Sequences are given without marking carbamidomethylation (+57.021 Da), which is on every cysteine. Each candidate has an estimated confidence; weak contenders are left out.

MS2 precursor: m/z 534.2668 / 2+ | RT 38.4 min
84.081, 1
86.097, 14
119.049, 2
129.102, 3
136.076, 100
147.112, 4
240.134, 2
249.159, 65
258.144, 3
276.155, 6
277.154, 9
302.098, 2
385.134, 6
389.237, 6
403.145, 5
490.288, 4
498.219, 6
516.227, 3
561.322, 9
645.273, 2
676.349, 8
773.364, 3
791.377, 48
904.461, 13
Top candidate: YLDDATLEK
Confidence: almost certain, 99%
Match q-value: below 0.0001 | Taxon: Nasonia vitripennis | Measured neutral mass: 1066.519 Da | Order taken from the database: none
Fragment matches:
- imm(K-17), 84.081
- imm(L/I), 86.097
- y1-18, 129.102
- imm(Y), 136.076
- y1, 147.112
- a2, 249.159
- y2-18, 258.144
- y2, 276.155
- b2, 277.154
- DDA internal, 302.098
- y3, 389.237
- DDAT internal, 403.145
- y4, 490.288
- y5, 561.322
- y6, 676.349
- y7-18, 773.364
- y7, 791.377
- y8, 904.461

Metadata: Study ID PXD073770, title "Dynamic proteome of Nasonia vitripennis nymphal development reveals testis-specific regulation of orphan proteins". Sample source (organism): Nasonia vitripennis. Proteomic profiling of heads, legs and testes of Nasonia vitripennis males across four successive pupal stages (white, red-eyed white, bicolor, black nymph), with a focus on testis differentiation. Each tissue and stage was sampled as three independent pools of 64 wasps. The digestion used trypsin. The instrument used was Q Exactive HF.